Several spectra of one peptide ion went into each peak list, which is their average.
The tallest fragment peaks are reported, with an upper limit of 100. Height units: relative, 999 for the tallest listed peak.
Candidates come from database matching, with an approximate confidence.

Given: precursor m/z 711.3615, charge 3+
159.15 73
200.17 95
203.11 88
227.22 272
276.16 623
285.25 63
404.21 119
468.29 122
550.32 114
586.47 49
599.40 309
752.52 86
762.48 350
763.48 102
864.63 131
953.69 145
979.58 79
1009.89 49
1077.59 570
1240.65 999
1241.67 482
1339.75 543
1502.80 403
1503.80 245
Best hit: ILGAFQYVYSDIYLHSDK, fairly confident, 90%
Formula: C101H146N22O29; Bonds covered: 8 of 17
Peak identities: 227.22 -> b2; 468.29 -> y4-18; 599.40 -> y5; 762.48 -> y6; 763.48 -> y6+i; 864.63 -> a8; 953.69 -> y16^2; 1009.89 -> y17^2; 1077.59 -> y9; 1240.65 -> y10; 1241.67 -> y10+i; 1339.75 -> y11; 1502.80 -> y12; 1503.80 -> y12+i

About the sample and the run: This one is from Zea mays. MS2 fragmentation method: HCD. Low-resolution MS/MS; allow 0.5 m/z on fragment masses.